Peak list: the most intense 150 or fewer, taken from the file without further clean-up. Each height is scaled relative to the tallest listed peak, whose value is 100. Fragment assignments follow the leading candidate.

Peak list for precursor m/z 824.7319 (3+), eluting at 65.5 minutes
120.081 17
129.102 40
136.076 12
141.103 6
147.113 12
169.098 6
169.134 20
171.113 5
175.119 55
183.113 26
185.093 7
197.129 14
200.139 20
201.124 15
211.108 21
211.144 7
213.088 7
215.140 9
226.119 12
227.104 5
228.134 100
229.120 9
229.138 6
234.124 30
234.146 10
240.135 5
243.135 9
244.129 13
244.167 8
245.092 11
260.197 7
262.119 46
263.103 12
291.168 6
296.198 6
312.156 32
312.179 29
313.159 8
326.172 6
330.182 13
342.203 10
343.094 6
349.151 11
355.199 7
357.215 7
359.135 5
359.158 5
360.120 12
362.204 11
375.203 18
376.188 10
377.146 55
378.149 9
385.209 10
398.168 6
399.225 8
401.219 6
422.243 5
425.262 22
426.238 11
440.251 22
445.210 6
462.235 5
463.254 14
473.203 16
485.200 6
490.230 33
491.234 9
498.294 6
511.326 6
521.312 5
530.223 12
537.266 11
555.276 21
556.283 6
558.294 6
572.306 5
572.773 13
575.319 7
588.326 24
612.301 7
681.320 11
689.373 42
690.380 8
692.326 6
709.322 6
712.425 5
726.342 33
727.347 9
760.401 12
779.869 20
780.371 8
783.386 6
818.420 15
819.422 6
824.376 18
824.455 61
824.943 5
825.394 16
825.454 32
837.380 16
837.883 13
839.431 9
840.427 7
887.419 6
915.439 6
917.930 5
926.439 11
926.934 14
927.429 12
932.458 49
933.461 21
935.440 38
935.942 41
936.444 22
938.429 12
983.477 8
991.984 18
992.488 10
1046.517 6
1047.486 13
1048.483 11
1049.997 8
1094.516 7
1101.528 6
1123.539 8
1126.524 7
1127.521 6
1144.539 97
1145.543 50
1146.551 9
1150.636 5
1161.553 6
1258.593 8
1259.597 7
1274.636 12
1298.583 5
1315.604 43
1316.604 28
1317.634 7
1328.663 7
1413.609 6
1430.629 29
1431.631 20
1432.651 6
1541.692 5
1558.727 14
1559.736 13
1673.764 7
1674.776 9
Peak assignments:
b2 228.134
y9 1144.539
NFD internal 377.146
y1 175.119
y9 M+1 1145.543
y7 932.458
NF internal 262.119
y11 1315.604
y5 689.373
y16++ M+1 935.942
y16++ 935.440
b4 490.230
PVD internal 312.156
NF-CO internal 234.124
y2 312.179
y12 1430.629
y11 M+1 1316.604
y4 588.326
y16++ M+2 936.444
PVDK internal 440.251
y3 425.262
PVDKD internal 555.276
y7 M+1 933.461
b2-NH3 211.108
PV-CO internal 169.134
a2 200.139
y13++ 779.869
y12 M+1 1431.631
y17++ 991.984
b3 375.203
imm F 120.081
b4-NH3 473.203
y14++ 837.380
DL-CO internal 201.124
y6 818.420
y13 1558.727
PV internal 197.129
y16-NH3++ 926.934
y8 1047.486
y13 M+1 1559.736
DK internal 244.129
y9++ 572.773
y14++ M+1 837.883
FD internal 263.103
y16-NH3++ M+1 927.429
imm Y 136.076
y8 M+1 1048.483
y16-H2O++ 926.439
FDL internal 376.188
y17++ M+1 992.488
y9 M+2 1146.551
b4 M+1 491.234
NFD internal M+1 378.149
y14 M+1 1674.776
DL internal 229.120
y10 1258.593
PVD internal M+1 313.159
y17-NH3++ 983.477
y5 M+1 690.380
y13++ M+1 780.371
y14 1673.764
PD-CO internal 185.093
y10 M+1 1259.597
LP internal 211.144
y9-H2O 1126.524
PD internal 213.088
PVDKDG internal 612.301
DLP internal 326.172
y9-H2O M+1 1127.521
b2 M+1 229.138
PVDKD internal M+1 556.283
y7-NH3 915.439
y12-NH3 1413.609
y6 M+1 819.422
a4 462.235
DKD internal 359.158
y11-NH3 1298.583
y13-NH3 1541.692
Suggested sequence: INFDLPVDKDGNPDNETYLHR [0.99]
Modified residues: none | Formula: C108H162N30O37 | Precursor mass error: +0.9 ppm | Share of listed intensity explained: 68% | Measured neutral mass: 2471.174 Da | Order not fixed by the main ion series: I1-N2, P6-V7

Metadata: The origin of the sample is Homo sapiens. The sample: clinical group: histologically normal; time: fetal; material: liver; extract: basic reversed-phase peptide fractionation; method: basic reversed-phase fractionation, LTQ Orbitrap Elite; fraction: 07. Ions fragmented via HCD.